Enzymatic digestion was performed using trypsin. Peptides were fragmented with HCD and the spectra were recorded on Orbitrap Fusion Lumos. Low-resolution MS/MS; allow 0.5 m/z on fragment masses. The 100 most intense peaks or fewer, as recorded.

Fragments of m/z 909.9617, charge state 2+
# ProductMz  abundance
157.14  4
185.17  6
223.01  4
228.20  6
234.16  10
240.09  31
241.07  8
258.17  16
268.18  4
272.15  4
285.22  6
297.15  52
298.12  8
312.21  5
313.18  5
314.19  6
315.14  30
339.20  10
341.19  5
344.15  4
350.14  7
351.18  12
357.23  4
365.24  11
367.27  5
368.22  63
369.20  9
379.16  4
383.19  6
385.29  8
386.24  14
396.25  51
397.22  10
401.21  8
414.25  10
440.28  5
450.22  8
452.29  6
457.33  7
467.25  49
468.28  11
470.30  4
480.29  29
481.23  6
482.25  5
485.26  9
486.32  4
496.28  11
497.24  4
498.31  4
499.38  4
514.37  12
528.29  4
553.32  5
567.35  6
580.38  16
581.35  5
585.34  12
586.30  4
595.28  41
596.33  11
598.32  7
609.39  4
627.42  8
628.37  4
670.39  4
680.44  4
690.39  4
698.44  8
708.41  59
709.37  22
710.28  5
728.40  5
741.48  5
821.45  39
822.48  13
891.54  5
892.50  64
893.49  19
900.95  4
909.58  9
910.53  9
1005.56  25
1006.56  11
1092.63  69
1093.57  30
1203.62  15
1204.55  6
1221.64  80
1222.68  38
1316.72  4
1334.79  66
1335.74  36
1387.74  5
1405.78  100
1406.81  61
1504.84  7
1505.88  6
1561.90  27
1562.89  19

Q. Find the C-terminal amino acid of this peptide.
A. Lysine [K].

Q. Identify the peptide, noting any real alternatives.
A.
#1 EQGVALESLAIIDDMSK	almost certain

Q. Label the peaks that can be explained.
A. y2 at 234.16, y3 at 365.24, y4 at 480.29, y5 at 595.28, y6 at 708.41, y7 at 821.45, y8 at 892.50, y9 at 1005.56, y10 at 1092.63, y11 at 1221.64, y12 at 1334.79, y13 at 1405.78, y14 at 1504.84, y15 at 1561.90, b2 at 258.17, b3 at 315.14, b4 at 414.25, b5 at 485.26, b6 at 598.32, y6-H2O at 690.39, y11-H2O at 1203.62, y12-H2O at 1316.72, y13-H2O at 1387.74, b2-H2O at 240.09, b3-H2O at 297.15, b4-H2O at 396.25, b5-H2O at 467.25, b6-H2O at 580.38, a4 at 386.24, a5 at 457.33, y4 M+1 at 481.23, y5 M+1 at 596.33, y7 M+1 at 822.48, y8 M+1 at 893.49, y9 M+1 at 1006.56, y10 M+1 at 1093.57, y11 M+1 at 1222.68, y12 M+1 at 1335.74, y13 M+1 at 1406.81, y14 M+1 at 1505.88, y15 M+1 at 1562.89